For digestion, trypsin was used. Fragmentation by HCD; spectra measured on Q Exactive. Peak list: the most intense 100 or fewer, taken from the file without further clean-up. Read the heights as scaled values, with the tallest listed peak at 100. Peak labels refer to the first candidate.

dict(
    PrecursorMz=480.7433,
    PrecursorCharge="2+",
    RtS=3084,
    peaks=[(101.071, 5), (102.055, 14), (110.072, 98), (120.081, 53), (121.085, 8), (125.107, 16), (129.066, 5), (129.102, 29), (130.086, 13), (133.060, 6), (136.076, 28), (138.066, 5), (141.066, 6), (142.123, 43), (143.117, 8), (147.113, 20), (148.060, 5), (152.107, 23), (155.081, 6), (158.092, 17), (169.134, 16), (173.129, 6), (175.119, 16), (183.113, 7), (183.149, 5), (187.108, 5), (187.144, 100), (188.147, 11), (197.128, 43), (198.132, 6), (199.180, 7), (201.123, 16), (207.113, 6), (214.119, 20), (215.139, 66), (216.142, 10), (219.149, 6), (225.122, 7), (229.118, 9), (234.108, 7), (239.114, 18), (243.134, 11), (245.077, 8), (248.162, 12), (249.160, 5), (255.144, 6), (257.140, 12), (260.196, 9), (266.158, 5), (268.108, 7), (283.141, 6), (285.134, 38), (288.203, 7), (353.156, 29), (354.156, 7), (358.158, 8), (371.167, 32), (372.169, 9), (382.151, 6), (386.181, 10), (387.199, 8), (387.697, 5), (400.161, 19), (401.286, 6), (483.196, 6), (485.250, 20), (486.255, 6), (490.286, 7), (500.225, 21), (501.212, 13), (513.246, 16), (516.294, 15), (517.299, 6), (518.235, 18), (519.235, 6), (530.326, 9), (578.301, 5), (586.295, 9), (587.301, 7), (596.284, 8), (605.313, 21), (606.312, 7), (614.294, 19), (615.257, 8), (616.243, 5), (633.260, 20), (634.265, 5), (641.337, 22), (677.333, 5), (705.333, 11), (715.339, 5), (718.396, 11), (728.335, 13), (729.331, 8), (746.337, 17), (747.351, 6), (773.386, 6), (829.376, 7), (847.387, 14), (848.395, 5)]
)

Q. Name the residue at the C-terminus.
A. It is asparagine (N).

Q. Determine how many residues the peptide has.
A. It contains 8 residues.

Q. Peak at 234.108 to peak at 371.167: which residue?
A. Observed 137.059, residue mass 137.059, matched to histidine (H).

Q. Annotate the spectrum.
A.
ion	m/z
imm H	110.07
imm F	120.08
imm F M+1	121.09
y1+	133.06
a2+	187.14
a2+ M+1	188.15
b2-H2O+	197.13
b2-H2O+ M+1	198.13
internal LD-CO	201.12
b2+	215.14
b2+ M+1	216.14
internal LD	229.12
y2+	234.11
internal HT	239.11
internal FH-CO	257.14
internal FH	285.13
y3-H2O+	353.16
y3-H2O+ M+1	354.16
y3+	371.17
y3+ M+1	372.17
internal FHT	386.18
internal DFH	400.16
y4-H2O+	500.23
y4-NH3+	501.21
internal LDFH	513.25
y4+	518.24
y4+ M+1	519.24
y5-H2O+	615.26
y5+	633.26
y5+ M+1	634.27
y6-H2O+	728.34
y7-H2O+	829.38
y7+	847.39
y7+ M+1	848.40

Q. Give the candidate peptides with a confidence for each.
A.
1) LTLDFHTN: secure, 99%